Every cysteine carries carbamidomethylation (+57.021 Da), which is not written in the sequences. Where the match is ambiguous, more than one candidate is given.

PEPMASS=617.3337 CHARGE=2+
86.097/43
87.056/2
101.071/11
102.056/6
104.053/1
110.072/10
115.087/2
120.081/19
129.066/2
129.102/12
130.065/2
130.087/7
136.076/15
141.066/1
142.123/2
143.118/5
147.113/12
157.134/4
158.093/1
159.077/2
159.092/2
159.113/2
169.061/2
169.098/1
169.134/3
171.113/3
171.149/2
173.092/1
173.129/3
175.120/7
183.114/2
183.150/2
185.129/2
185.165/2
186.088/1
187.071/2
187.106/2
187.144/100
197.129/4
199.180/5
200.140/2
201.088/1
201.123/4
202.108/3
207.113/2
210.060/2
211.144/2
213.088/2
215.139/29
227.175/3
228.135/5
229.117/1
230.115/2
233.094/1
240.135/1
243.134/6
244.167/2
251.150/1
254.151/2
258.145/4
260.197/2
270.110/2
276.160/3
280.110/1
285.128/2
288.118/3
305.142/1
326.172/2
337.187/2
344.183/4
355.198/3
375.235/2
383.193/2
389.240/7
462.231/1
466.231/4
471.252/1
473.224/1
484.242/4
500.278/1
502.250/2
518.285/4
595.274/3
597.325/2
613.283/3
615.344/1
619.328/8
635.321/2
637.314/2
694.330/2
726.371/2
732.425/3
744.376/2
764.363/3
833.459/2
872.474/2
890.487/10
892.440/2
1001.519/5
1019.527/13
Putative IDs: {"TLEGTLTELEK": 0.99}
Mods: none
Elemental formula: C53H92N12O21
Explained intensity: 62%
Bond coverage: 9 of 10
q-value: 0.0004
Source protein: V-type proton ATPase 116 kDa subunit a 2 (vha-5, G5EEK9)
Position in protein: 98-108
Species: Caenorhabditis elegans
Order not fixed by the main ion series: T1-L2
Peak labels:
  147.11 y1+
  276.16 y2+
  389.24 y3+
  518.29 y4+
  619.33 y5+
  732.43 y6+
  833.46 y7+
  890.49 y8+
  1019.53 y9+
  215.14 b2+
  344.18 b3+
  502.25 b5+
  615.34 b6+
  129.10 y1-H2O+
  130.09 y1-NH3+
  258.15 y2-H2O+
  500.28 y4-H2O+
  872.47 y8-H2O+
  1001.52 y9-H2O+
  197.13 b2-H2O+
  326.17 b3-H2O+
  383.19 b4-H2O+
  484.24 b5-H2O+
  597.33 b6-H2O+
  187.14 a2+
  141.07 int(GT-H2O)
  159.08 int(GT)
  169.06 int(EG-H2O)
  187.07 int(EG)
  243.13 int(LE)
  270.11 int(EGT-H2O)
  288.12 int(EGT)
  473.22 int(TELE)
  86.10 immonium L/I
  102.06 immonium E

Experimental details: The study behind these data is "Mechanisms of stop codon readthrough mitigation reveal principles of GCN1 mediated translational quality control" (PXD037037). Species in the dataset: Caenorhabditis elegans and Homo sapiens. Digestion of the proteins employed trypsin. The spectra come from Q Exactive HF, and fragmentation was by HCD.